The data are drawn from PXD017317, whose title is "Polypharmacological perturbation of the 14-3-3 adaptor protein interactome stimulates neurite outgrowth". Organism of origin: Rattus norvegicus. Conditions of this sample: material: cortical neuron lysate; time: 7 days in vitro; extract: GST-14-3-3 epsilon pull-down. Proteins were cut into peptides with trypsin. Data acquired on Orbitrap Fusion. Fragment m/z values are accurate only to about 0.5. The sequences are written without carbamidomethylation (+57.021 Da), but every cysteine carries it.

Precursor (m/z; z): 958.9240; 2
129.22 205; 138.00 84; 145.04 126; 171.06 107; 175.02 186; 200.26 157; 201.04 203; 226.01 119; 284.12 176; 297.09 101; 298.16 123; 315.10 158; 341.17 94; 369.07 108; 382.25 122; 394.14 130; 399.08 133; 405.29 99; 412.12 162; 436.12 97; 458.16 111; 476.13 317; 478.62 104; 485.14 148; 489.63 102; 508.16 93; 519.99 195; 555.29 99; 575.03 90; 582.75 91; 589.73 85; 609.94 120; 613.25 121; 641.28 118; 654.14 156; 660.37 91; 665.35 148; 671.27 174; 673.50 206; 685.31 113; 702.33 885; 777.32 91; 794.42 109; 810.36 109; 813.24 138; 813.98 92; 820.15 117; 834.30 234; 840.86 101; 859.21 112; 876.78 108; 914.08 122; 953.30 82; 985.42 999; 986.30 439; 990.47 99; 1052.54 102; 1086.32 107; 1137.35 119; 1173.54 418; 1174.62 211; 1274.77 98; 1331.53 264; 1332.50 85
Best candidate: EAAQGEGTSTPGEPEATER
Est. probability: 0.99
PTMs: none
Formula: C76H121N23O35
Cleavages seen: 8 of 18
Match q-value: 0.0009
Observed mass: 1915.833 Da
Matched peaks: y1 (175.02), y3 (405.29), y4 (476.13), y6 (702.33), y9 (985.42), y11 (1173.54), y13 (1331.53), b2 (201.04), y4-18 (458.16), y6-17 (685.31), b9-18 or y7-18 (813.24), b12 or y10 (1086.32), y9 M+1 (986.30), y11 M+1 (1174.62), y13 M+1 (1332.50)